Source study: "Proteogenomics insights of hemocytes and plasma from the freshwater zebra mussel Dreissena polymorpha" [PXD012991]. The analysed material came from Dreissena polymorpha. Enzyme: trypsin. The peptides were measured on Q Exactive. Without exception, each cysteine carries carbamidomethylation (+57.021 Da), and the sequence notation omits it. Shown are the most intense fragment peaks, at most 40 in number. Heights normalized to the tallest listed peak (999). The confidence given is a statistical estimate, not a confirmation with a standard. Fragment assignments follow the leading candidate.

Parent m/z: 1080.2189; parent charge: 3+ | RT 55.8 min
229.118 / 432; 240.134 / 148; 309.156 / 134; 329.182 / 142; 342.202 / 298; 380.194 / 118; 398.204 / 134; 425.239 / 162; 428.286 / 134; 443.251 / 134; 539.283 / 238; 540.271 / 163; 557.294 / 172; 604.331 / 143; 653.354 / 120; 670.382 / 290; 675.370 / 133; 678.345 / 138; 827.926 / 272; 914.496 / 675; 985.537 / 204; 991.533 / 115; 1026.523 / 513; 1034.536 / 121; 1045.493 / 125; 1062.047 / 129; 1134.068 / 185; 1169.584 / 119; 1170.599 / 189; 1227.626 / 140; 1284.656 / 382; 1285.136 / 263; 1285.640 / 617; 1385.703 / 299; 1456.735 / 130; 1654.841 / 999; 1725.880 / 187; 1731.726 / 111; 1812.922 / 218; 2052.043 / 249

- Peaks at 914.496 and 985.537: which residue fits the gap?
  Observed 71.041, residue mass 71.037, matched to alanine (A).

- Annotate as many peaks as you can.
  y5 at 604.331, y6 +A at 675.370, y9 +PAA at 914.496, y10 +A at 985.537, y13 +GGA at 1170.599, y14 +G at 1227.626, y16 +TG at 1385.703, y17 +A at 1456.735, y19 +PT at 1654.841, y19(2+) at 827.926, y20 +A at 1725.880, y21 +S at 1812.922, y24 +PAA at 2052.043, y24(2+) at 1026.523, y25(2+) +A at 1062.047, y27(2+) +GS at 1134.068, y28(2+) +A at 1169.584, y31(2+) +GSS at 1285.136, b2 +DL at 229.118, b3 +I at 342.202, b4 +T at 443.251, b5 +N at 557.294, b6 +I at 670.382, b14 at 1284.656, y6-18(2+) at 329.182, b4-18 at 425.239, b5-18 at 539.283, b5-17 at 540.271, b6-17 at 653.354, internal APA at 240.134, internal PAASA at 398.204, y31(2+) 13C at 1285.640

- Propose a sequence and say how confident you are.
  DLITNIGSSAGSAPAASAPTATGGGGAAPAAAAKEEK
Reliability: 0.90
Runners-up: n/a

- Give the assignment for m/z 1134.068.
  The ion observed at m/z 1134.068 is y27(2+). It represents the last 27 residues (GSAPAASAPTATGGGGAAPAAAAKEEK), charge 2+.

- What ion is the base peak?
  m/z 1654.841 is y19: the last 19 residues (PTATGGGGAAPAAAAKEEK), charge 1+.

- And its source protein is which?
  Large ribosomal subunit protein P1 (DPMN_183119, A0A9D4DGM2), residues 58 to 94.

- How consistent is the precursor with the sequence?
  Taking 1080.2111 as the calculated m/z, the error equals +7.3 ppm.